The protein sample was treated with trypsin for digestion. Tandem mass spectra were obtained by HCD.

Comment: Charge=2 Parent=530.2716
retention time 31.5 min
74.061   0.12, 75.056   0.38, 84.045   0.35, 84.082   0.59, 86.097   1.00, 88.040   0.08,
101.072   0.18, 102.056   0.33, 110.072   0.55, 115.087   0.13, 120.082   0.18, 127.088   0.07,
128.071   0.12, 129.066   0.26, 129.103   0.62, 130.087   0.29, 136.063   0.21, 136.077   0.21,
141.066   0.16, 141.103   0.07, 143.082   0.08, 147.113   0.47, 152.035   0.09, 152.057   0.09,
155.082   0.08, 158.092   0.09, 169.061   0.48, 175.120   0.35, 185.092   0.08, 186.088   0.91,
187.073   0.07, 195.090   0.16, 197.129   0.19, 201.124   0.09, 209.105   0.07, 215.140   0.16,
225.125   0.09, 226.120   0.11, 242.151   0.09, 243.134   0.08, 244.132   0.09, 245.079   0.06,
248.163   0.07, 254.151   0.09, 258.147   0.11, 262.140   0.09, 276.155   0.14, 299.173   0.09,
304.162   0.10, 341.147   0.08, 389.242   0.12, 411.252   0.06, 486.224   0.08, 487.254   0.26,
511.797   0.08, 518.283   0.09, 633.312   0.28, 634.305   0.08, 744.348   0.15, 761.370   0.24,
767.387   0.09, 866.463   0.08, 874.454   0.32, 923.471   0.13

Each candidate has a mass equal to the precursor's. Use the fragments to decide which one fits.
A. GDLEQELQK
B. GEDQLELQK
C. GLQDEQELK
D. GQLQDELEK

Choice D, GQLQDELEK. Looking at matched b and y ions, we get 1 for A, 2 for B, 4 for C and 9 for D.

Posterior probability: 0.99
Assigned peaks:
ion	m/z
imm(L/I)	86.097
b2+	186.088
y1-H2O+	129.103
imm(K-NH3)	84.082
b2-NH3+	169.061
y1+	147.113
imm(E-H2O)	84.045
imm(E)	102.056
y7+	874.454
y1-NH3+	130.087
y5+	633.312
y6+	761.370
imm(Q)	101.072
y6-NH3+	744.348
y2+	276.155
y3+	389.242
y2-H2O+	258.147
b3+	299.173
y4+	518.283
a2+	158.092
LQDE internal	486.224
imm(D)	88.040